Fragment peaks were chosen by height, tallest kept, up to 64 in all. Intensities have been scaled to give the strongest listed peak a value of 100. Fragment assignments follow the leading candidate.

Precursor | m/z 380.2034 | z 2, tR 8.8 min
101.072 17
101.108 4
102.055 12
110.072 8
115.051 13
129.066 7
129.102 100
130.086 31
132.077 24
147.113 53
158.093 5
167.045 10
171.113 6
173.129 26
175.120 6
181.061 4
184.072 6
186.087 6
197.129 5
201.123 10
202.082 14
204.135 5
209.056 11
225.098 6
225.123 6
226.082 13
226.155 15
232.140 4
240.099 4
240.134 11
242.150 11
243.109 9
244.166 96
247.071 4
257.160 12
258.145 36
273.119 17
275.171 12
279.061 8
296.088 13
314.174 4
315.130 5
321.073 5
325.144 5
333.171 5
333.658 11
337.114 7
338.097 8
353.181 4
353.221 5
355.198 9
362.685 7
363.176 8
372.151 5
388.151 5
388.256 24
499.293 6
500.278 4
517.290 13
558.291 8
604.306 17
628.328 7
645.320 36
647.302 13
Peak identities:
m/z 147.11: y_1 +K
m/z 204.14: y_2 +G
m/z 275.17: y_3 +A
m/z 388.26: y_4 +I
m/z 243.11: b_2 +QN
m/z 372.15: b_3 +E
m/z 129.10: y_1-H2O
m/z 130.09: y_1-NH3
m/z 257.16: y_3-H2O
m/z 258.15: y_3-NH3
m/z 499.29: y_5-H2O
m/z 225.10: b_2-H2O
m/z 226.08: b_2-NH3
m/z 101.07: a_1
m/z 242.15: int. IAG
m/z 101.11: immonium K
m/z 102.06: immonium E
Sequence: QNEIAGK, uncertain; or QENIAGK, outside chance
These differ by one swap of neighbours.
Precursor neutral mass: 758.392 Da

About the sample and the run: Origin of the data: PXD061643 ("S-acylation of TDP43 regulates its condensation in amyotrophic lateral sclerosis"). This one is from Homo sapiens. SH-SY5Y cells expressing TurboID-TDP43-Flag, its C244A mutant, or a control vector were incubated with 50 µM biotin for 16 h. Cells were lysed in RIPA or urea buffer, biotinylated proteins were pulled down with streptavidin beads, and samples were analysed on a Q Exactive. Sample conditions: strain: SH-SY5Y; material: cells; genotype: TurboID-TDP43 wild type; extract: streptavidin pull-down. The sample was digested using trypsin. Spectra from Q Exactive, fragmentation method HCD.